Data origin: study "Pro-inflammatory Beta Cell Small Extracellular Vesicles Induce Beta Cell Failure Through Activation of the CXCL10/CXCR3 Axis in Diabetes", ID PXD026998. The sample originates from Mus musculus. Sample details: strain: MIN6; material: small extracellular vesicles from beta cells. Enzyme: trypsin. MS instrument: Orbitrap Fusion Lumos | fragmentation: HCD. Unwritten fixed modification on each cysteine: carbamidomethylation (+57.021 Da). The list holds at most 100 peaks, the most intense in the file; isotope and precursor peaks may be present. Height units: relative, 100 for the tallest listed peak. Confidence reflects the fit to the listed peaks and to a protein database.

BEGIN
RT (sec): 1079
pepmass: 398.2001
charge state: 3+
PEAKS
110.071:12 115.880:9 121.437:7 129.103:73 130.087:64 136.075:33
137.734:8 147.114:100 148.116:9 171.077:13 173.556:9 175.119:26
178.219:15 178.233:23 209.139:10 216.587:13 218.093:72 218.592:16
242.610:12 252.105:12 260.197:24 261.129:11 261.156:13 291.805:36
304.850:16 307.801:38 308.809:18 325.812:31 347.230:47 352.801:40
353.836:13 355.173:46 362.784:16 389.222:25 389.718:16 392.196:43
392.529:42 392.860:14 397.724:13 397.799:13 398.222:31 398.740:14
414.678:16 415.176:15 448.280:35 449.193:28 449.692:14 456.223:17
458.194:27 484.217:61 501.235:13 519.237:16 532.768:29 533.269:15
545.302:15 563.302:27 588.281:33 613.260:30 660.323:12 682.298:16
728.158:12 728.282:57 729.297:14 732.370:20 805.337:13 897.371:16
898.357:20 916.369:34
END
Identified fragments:
ion	m/z
y(1) +K	147.114
y(2) +L	260.197
y(3) +S	347.230
y(4) +T	448.280
y(5) +D	563.302
y(9)++	532.768
b(4)	501.235
y(1)-H2O	129.103
y(1)-NH3	130.087
y(5)-H2O	545.302
b(3)-NH3	355.173
b(4)-NH3	484.217
b(4)-NH3++	242.610
b(5)-NH3	613.260
b(6)-NH3	728.282
b(7)-H2O++	414.678
b(8)-NH3	916.369
b(8)-H2O++	458.194
precursor-H2O+++	392.196
y(1) 13C	148.116
precursor-H2O+++ 13C	392.529
precursor-H2O+++ 13C2	392.860
b(7)-H2O++ 13C	415.176
y(9)++ 13C	533.269
Possible sequences:
#1 QSREEDTSLK 99%
Chemical formula: C47H81N15O21
Error: +4.5 ppm
Matched intensity: 50%
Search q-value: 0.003
From protein: Amino acid transporter heavy chain SLC3A2 (Slc3a2, P10852)
Location: 497-506
Protein's organism: Mus musculus
Stretches of unproven order: S2-E4